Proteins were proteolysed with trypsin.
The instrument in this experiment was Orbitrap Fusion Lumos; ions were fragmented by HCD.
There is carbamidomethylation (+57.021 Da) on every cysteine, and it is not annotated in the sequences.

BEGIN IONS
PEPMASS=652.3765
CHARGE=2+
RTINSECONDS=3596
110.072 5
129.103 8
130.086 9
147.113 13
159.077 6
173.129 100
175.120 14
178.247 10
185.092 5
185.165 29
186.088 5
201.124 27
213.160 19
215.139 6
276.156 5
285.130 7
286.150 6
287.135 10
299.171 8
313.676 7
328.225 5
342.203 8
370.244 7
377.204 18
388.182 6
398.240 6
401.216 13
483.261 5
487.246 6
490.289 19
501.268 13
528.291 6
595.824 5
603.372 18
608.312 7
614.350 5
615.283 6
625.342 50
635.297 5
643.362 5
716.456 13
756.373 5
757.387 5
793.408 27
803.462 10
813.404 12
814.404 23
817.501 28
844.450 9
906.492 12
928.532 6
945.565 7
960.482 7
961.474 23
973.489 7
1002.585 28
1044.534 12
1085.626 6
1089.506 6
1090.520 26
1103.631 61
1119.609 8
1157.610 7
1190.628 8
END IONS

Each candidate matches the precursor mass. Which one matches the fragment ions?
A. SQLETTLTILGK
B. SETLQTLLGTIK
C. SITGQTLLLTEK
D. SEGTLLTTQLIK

Option C.

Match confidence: almost certain
What each peak is:
ion	m/z
a2	173.129
y10	1103.631
y7	817.501
y9	1002.585
b2	201.124
y4	490.289
y3	377.204
y5	603.372
y1	147.113
y6	716.456
TGQ internal	287.135
y1-NH3	130.086
y1-H2O	129.103
y8	945.565
y8-NH3	928.532
y10-H2O	1085.626
TG internal	159.077
TGQT internal	388.182
IT internal	215.139
TLL internal	328.225
y2	276.156
GQ internal	186.088
Likely interfering peptide: IVEFGMPPAGQR, 2+, precursor 651.34. Ions: y1 175.120, b2 213.160, b3 342.203, y5 528.291, y6 625.342, y8 813.404